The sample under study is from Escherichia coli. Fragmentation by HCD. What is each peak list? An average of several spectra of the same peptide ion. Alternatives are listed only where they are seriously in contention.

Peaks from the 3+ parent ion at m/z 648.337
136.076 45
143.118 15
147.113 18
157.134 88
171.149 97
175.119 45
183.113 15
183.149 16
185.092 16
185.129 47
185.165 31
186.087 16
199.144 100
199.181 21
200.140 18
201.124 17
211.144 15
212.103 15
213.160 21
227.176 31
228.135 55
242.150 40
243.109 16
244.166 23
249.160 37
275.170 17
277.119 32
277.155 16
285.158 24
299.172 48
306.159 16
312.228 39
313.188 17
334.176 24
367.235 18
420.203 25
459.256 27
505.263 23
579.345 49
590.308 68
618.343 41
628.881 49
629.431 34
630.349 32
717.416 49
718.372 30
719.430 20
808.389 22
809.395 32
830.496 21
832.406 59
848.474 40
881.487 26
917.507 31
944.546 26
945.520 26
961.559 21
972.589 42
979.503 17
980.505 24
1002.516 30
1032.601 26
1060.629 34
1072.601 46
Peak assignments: y1 (175.119); y2 (306.159); y3 (420.203); y5 (590.308); y6 (718.372); y7 (832.406); y9 (1002.516); b10-18 (980.505)
Proposed peptides:
1. [+57.0215]-VVIVGC[+57.0215]GAQGLNQGLNMR: probable, 90%
Molecular formula: C80H139N27O25S2 | Calculated mass: 1941.9877 Da | Protein: Ketol-acid reductoisomerase (NADP(+)) (ilvC, P05793) | Species: Escherichia coli | Order not fixed by the main ion series: V1-Q9, G10-L11, G14-L15